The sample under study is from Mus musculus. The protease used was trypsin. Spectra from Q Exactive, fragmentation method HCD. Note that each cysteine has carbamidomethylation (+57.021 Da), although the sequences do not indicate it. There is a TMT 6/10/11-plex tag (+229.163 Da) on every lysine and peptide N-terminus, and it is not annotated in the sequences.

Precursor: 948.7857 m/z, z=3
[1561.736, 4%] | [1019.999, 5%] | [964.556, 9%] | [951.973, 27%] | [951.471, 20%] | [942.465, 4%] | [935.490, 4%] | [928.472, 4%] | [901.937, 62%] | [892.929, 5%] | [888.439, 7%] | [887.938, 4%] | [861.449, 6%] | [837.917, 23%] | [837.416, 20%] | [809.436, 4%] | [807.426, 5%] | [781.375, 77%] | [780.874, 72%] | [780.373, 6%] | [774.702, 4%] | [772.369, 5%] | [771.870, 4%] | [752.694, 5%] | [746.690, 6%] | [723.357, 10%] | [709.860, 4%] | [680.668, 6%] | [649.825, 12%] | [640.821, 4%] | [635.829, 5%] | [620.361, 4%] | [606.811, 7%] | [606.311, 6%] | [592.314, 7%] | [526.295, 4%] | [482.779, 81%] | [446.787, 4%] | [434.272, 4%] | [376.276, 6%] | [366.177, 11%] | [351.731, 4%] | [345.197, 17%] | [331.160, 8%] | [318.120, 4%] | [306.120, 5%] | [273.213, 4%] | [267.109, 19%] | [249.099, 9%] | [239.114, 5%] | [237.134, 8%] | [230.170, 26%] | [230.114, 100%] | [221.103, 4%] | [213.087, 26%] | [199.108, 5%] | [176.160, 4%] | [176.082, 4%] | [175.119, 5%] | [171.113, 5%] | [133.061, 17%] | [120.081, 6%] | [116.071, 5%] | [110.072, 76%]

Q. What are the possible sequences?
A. DKFDSCSFDLEVHESTGTTPN
How sure: confident

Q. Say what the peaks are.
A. 133.061 y1 +N, 230.114 y2 +P, 331.160 y3 +T, 345.197 b1 +D, 351.731 b2^2+ +K, 964.556 b4 +FD, 482.779 b4^2+, 526.295 b5^2+ +S, 606.311 b6^2+ +C, 649.825 b7^2+ +S, 723.357 b8^2+ +F, 780.874 b9^2+ +D, 837.416 b10^2+ +L, 901.937 b11^2+ +E, 951.471 b12^2+ +V, 1019.999 b13^2+ +H, 213.087 y2-17, 640.821 b7-18^2+, 771.870 b9-18^2+, 892.929 b11-18^2+, 942.465 b12-18^2+, 171.113 internal-TP-28, 199.108 internal-TP, 237.134 internal-VH, 239.114 internal-HE-28, 249.099 internal-HE-18, 267.109 internal-HE, 366.177 internal-EVH, 620.361 internal-KFD, 110.072 immonium H, 120.081 immonium F, 230.170 cleaved tag, 606.811 b6^2+ M+1, 772.369 b9-18^2+ M+1, 781.375 b9^2+ M+1, 837.917 b10^2+ M+1, 951.973 b12^2+ M+1